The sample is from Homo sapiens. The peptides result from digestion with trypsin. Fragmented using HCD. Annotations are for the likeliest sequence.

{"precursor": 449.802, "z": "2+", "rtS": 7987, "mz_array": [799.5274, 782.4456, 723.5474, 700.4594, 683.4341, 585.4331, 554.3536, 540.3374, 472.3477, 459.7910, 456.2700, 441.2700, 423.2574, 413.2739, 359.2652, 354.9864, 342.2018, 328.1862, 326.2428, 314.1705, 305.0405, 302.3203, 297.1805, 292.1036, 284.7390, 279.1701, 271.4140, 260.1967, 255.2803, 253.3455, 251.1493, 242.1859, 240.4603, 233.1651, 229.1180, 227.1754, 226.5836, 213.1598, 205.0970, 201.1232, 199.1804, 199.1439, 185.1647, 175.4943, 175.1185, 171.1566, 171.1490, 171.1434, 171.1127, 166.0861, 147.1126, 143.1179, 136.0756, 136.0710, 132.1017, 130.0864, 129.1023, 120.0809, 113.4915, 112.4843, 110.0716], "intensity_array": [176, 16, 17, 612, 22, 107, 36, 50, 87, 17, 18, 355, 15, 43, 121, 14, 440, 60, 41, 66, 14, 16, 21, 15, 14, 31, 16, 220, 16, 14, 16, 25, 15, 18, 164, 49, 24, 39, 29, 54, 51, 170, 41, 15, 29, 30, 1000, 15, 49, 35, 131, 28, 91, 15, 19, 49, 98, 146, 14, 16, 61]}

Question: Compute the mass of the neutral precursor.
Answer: Mass (neutral) 897.589 Da, computed as (m/z − 1.00728) × 2.

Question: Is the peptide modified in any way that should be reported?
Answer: No, nothing to report.

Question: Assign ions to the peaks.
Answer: y1+ +K (147.1126) | y2+ +I (260.1967) | y3+ +V (359.2652) | y4+ +L (472.3477) | y5+ +L (585.4331) | y6+ +D (700.4594) | y7+ +V (799.5274) | b2+ +VV (199.1439) | b3+ +D (314.1705) | b5+ +LL (540.3374) | y1-H2O+ (129.1023) | y1-NH3+ (130.0864) | y2-H2O+ (242.1859) | y6-NH3+ (683.4341) | a2+ (171.1490) | int(LV-CO) (185.1647) | int(LL-CO) (199.1804) | int(DL-CO) (201.1232) | int(LV) (213.1598) | int(LL) (227.1754) | int(DL) (229.1180) | int(LLV) (326.2428) | int(VDL) (328.1862) | int(DLL) (342.2018) | int(VDLL) (441.2700)

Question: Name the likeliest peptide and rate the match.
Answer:
1. VVDLLVIK | 99%

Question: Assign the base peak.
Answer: m/z 171.1490, ion a2+, the first 2 residues (VV), charge 1+, minus CO.

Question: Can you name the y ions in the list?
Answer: y1, y2, y3, y4, y5, y6 and y7.

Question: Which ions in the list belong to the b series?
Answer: b2, b3 and b5.